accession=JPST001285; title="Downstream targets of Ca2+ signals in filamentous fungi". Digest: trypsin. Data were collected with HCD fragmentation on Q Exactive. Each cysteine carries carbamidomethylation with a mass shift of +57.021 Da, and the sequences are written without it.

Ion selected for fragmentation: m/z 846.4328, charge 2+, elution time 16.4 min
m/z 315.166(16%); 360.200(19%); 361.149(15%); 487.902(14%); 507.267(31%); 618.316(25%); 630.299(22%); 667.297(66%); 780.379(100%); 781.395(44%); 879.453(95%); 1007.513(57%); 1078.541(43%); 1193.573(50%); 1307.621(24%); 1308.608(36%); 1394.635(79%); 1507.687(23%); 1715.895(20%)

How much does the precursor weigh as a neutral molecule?
1690.851 Da, calculated as (m/z − 1.00728) × 2.

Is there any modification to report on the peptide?
Nope.

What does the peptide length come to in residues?
The peptide has 15 residues.

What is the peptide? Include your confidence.
AILSNDAQVLCFGQR (prob. 99%)

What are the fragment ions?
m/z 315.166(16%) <internal LSN>; 360.200(19%) <y3>; 361.149(15%) <none>; 487.902(14%) <none>; 507.267(31%) <y4>; 618.316(25%) <none>; 630.299(22%) <none>; 667.297(66%) <y5>; 780.379(100%) <y6>; 781.395(44%) <none>; 879.453(95%) <y7>; 1007.513(57%) <y8>; 1078.541(43%) <y9>; 1193.573(50%) <y10>; 1307.621(24%) <y11>; 1308.608(36%) <none>; 1394.635(79%) <y12>; 1507.687(23%) <none>; 1715.895(20%) <none>